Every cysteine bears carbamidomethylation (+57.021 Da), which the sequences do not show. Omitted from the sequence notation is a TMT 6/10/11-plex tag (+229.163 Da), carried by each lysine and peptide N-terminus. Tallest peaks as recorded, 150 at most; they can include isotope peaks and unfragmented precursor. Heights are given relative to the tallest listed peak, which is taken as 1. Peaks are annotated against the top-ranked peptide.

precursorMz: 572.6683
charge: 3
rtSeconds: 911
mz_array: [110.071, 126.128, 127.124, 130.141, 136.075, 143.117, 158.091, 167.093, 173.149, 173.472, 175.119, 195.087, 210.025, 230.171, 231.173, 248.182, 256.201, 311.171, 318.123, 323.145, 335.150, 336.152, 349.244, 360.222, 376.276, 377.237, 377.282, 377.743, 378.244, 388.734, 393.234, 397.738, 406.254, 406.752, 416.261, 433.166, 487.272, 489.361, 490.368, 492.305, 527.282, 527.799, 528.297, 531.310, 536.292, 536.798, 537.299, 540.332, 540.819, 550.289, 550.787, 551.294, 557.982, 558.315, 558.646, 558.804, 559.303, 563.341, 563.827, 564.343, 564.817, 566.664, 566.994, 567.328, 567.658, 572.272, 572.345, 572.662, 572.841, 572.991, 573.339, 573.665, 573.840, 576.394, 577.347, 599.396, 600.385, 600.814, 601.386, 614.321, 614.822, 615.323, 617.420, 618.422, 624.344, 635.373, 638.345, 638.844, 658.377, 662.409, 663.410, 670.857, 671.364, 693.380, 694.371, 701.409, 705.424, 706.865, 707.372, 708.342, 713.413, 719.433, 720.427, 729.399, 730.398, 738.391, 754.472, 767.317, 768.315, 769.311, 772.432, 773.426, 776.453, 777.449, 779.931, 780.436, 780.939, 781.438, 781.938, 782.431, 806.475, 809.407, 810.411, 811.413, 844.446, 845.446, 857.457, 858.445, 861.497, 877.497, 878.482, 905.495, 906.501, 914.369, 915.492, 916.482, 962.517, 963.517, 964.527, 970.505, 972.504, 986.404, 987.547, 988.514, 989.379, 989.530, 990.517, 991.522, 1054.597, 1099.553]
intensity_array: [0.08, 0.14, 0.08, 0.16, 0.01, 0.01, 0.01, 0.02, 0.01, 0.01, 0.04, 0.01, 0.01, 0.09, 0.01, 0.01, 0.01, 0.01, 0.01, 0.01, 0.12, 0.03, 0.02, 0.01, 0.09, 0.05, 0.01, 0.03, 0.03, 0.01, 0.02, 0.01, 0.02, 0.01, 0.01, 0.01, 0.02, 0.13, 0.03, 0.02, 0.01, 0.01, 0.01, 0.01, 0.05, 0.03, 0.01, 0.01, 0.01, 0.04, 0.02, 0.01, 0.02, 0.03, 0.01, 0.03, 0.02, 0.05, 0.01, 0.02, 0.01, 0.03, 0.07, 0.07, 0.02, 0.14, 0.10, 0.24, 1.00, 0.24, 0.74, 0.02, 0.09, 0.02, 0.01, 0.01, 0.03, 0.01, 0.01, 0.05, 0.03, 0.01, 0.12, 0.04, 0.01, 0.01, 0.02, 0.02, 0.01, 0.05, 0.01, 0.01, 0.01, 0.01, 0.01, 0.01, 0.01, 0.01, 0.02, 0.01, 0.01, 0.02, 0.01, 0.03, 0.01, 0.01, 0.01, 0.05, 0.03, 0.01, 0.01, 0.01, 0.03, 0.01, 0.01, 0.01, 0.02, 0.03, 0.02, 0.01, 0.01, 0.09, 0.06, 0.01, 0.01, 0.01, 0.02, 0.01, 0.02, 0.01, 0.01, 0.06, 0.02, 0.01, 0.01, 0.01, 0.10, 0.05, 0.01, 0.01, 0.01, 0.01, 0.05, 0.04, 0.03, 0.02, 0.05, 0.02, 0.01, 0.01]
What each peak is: 130.141: tag reporter; 126.128: tag reporter; 489.361: y2; 617.420: y3; 962.517: b8; 376.276: y1; 230.171: tag ion; 110.071: imm(H); 127.124: tag reporter; 566.994: parent-NH3+++; 567.328: parent-NH3+++ isotope; 905.495: b7; 563.341: b3; 963.517: b8 isotope; 662.409: b4; 614.321: b10++; 618.422: y3 isotope; 550.289: b9++; 614.822: b10++ isotope; 776.453: b6; 566.664: parent-H2O+++; 490.368: y2 isotope; 906.501: b7 isotope; 567.658: parent-NH3+++ 2nd isotope; 719.433: b5; 406.254: y5++; 492.305: b2; 393.234: b1; 564.343: b3 isotope; 550.787: b9++ isotope; 167.093: internal GH-CO; 527.799: y8++; 663.410: b4 isotope; 964.527: b8 2nd isotope; 551.294: b9++ 2nd isotope; 195.087: internal GH; 615.323: b10++ 2nd isotope; 877.497: a7; 406.752: y5++ isotope; 377.282: y1 isotope; 397.738: y5-NH3++; 754.472: y4; 136.075: imm(Y); 231.173: tag ion isotope; 670.857: b11++; 323.145: internal GHQ; 528.297: y8++ isotope
Match: YVAVGGEGHQLK [99%]
Theoretical neutral mass: 1714.9772 Da | Precursor error: +3.4 ppm | Share of listed intensity explained: 30% | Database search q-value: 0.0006 | Protein: Uncharacterized protein (CHLRE_17g718650v5, A0A2K3CQ53) | Residues: 190-201 | Organism: Chlamydomonas reinhardtii | Order not shown by the fragments: none

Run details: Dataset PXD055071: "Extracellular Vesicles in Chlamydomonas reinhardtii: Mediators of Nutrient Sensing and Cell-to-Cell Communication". Species of origin: Chlamydomonas reinhardtii. Conditions of this sample: material: extracellular vesicles from culture medium. Protease: trypsin. Data were collected with HCD fragmentation on Orbitrap Fusion.